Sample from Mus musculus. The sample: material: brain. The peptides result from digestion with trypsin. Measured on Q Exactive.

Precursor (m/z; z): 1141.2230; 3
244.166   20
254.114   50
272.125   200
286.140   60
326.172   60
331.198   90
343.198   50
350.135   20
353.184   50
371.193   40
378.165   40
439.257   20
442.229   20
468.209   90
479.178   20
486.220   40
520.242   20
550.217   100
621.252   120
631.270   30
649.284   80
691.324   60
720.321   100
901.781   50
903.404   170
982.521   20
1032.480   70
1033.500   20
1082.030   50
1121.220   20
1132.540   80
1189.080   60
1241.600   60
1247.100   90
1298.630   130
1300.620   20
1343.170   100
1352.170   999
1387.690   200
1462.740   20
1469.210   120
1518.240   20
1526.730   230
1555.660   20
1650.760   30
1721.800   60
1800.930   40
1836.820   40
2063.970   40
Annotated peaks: 244.166: y2 +PK; 331.198: y3 +S; 691.324: y7; 903.404: y9 +PD; 1241.600: y12 +PLQ; 1298.630: y13 +G; 1650.760: y17; 1721.800: y18 +A; 1836.820: y19 +D; 2063.970: y21 +NL; 1032.480: y21++; 1082.030: y22++ +V; 1132.540: y23++ +T; 1189.080: y24++ +I; 272.125: b3 +EAA; 371.193: b4 +V; 486.220: b5 +D; 649.284: b6 +Y; 720.321: b7 +A; 1343.170: y27-NH3++; 254.114: b3-H2O; 353.184: b4-H2O; 468.209: b5-H2O; 631.270: b6-H2O; 343.198: a4; 286.140: internal AVD; 326.172: internal PID; 350.135: internal DYA; 378.165: internal VDY; 439.257: internal PIDI; 442.229: internal VNLD
Top hit: EAAVDYAPIDITVNLDAGASHGPLQPDSASDSPK, near certain
Calculated mass: 3420.6321 Da | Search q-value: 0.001 | From protein: Potassium voltage-gated channel subfamily B member 2 (Kcnb2, A6H8H5) | Position in protein: 664-697 | Species: Mus musculus | Precursor neutral mass: 3420.647 Da